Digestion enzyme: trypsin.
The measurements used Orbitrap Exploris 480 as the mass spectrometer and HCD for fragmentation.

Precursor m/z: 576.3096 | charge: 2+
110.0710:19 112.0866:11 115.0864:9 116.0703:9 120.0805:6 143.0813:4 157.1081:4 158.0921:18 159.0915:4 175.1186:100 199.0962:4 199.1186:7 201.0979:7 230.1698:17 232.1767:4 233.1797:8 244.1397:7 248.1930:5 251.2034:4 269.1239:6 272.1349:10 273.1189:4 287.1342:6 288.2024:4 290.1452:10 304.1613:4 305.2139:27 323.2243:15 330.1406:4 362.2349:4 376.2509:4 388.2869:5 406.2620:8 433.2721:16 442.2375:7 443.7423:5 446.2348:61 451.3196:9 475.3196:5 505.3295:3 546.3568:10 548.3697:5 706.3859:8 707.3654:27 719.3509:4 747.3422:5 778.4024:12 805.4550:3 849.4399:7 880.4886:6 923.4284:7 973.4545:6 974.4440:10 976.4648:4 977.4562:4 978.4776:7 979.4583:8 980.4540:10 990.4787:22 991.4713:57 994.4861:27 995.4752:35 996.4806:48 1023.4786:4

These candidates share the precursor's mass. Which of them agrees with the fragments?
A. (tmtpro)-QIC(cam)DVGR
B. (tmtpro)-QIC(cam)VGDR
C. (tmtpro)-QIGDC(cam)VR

B, (tmtpro)-QIC(cam)VGDR.

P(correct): 99%
Ions assigned: 112.09 imm R-NH3, 157.11 y1-H2O, 158.09 y1-NH3, 175.12 y1, 272.13 y2-H2O, 273.12 y2-NH3, 290.15 y2, 305.21 cleaved tag, 330.14 y3-NH3, 433.27 b1, 446.23 y4, 546.36 b2, 706.39 b3, 719.35 y6, 805.46 b4